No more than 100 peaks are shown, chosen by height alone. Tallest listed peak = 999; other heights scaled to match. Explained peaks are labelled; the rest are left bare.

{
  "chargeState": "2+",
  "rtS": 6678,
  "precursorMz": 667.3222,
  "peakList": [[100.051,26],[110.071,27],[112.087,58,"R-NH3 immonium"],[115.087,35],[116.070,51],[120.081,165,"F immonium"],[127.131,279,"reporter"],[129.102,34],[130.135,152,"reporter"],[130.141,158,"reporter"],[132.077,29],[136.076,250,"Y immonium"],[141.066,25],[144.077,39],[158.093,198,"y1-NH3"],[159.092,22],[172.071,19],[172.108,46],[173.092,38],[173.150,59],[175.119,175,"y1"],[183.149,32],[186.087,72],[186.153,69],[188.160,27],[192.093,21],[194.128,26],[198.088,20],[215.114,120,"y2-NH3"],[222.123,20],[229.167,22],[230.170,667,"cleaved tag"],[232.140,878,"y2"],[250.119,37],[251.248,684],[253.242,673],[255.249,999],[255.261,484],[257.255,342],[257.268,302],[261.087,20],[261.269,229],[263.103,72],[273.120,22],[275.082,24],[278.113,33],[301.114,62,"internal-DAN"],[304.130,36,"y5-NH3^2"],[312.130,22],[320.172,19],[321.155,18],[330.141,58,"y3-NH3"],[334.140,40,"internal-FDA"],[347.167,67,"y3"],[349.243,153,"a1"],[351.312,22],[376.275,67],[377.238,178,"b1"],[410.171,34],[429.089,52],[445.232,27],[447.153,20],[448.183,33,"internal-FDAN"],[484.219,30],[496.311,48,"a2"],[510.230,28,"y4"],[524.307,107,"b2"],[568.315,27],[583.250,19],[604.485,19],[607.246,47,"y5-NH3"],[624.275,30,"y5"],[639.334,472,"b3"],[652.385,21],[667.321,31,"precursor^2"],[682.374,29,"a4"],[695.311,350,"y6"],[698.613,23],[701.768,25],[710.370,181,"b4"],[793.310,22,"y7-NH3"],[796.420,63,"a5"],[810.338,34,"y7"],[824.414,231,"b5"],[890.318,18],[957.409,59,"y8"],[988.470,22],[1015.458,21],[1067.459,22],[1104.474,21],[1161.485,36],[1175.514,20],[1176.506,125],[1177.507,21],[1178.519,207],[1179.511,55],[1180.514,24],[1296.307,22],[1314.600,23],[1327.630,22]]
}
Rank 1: (tmt)-FFDANYDGR
Assignment confidence: high
Modifications: a TMT 6/10/11-plex tag on the N-terminus; Calculated monoisotopic mass: 1332.6302 Da; Bonds covered: 8 of 8; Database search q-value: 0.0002; Order not fixed by the main ion series: none

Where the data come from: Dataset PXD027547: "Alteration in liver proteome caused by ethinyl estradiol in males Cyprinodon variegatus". The sample is from Cyprinodon variegatus. enzyme=trypsin. The instrument in this experiment was LTQ Orbitrap Elite.